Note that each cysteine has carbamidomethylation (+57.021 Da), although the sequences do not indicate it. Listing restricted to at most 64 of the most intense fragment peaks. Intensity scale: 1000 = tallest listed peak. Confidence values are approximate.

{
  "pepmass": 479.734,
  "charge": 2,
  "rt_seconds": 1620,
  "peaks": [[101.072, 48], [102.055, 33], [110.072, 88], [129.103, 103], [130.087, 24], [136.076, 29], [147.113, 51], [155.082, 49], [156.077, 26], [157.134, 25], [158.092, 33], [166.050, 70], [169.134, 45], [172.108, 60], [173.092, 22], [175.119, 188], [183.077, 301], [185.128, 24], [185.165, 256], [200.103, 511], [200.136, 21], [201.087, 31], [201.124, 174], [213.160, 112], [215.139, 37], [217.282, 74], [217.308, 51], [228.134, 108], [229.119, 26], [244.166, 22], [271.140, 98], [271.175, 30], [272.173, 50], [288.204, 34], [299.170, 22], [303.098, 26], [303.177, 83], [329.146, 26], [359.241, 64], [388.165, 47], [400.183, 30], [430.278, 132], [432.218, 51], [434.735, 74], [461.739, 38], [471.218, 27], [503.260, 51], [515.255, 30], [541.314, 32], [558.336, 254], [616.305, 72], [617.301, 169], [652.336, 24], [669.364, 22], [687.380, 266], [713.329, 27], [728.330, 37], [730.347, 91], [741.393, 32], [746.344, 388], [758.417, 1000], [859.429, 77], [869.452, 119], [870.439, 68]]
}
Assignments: 175.119 (y1 +R), 272.173 (y2 +P), 515.255 (y4 +NE), 616.305 (y5 +T), 730.347 (y6 +N), 229.119 (b2 +DL), 158.092 (y1-NH3), 713.329 (y6-NH3), 201.124 (a2), 471.218 (p-NH3^2+), 102.055 (E immonium)
Interpretation: DLNTNEPR (confidence 0.90)
Mods: none
Formula: C38H63N13O16
Theoretical neutral mass: 957.4516 Da
Intensity explained: 12%
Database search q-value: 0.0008
Protein's organism: Homo sapiens
Likely co-fragmented peptide: AQAEQAALR, 2+, precursor 479.26. Ions: 200.103 (b2), 271.140 (b3), 288.204 (y2), 359.241 (y3), 400.183 (b4), 430.278 (y4), 558.336 (y5), 687.380 (y6), 758.417 (y7)

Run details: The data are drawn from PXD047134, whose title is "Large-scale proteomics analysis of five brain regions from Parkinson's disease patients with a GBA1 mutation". Sample from Homo sapiens. Conditions of this sample: material: brain tissue; clinical group: idiopathic Parkinson's disease. Peptides were produced with trypsin as the protease. Peptides were fragmented with HCD and the spectra were recorded on Q Exactive HF.